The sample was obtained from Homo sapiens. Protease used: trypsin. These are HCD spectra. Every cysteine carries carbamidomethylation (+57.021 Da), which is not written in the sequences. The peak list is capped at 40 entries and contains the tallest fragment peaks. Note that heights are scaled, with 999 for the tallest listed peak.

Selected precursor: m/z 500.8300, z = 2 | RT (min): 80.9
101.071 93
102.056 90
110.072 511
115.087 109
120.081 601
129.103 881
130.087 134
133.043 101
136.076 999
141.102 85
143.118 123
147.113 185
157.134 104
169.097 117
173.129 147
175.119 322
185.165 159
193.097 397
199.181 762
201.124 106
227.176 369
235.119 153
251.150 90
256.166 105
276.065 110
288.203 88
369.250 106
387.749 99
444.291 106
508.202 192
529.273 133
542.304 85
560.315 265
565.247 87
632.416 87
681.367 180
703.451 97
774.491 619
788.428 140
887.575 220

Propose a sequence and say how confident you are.
ILAAIIMKK
Estimated confidence: good
Also possible: n/a

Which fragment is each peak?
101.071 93 ?
102.056 90 ?
110.072 511 ?
115.087 109 ?
120.081 601 ?
129.103 881 y1-H2O
130.087 134 y1-NH3
133.043 101 ?
136.076 999 ?
141.102 85 ?
143.118 123 ?
147.113 185 y1
157.134 104 ?
169.097 117 ?
173.129 147 ?
175.119 322 ?
185.165 159 ?
193.097 397 ?
199.181 762 a2
201.124 106 ?
227.176 369 b2
235.119 153 ?
251.150 90 ?
256.166 105 LAA internal
276.065 110 ?
288.203 88 ?
369.250 106 b4
387.749 99 y7 2+
444.291 106 y8 2+
508.202 192 ?
529.273 133 ?
542.304 85 ?
560.315 265 ?
565.247 87 ?
632.416 87 y5
681.367 180 ?
703.451 97 y6
774.491 619 y7
788.428 140 ?
887.575 220 y8

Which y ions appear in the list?
y1, y5, y6, y7 and y8.

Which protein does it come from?
Double-stranded RNA-specific adenosine deaminase (ADAR, P55265), residues 868 to 876.

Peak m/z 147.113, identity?
Peak at m/z 147.113, assigned y1: the last residue (K), charge 1+.

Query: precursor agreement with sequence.
Referenced to the computed m/z of 500.8330, the error is -6.0 ppm.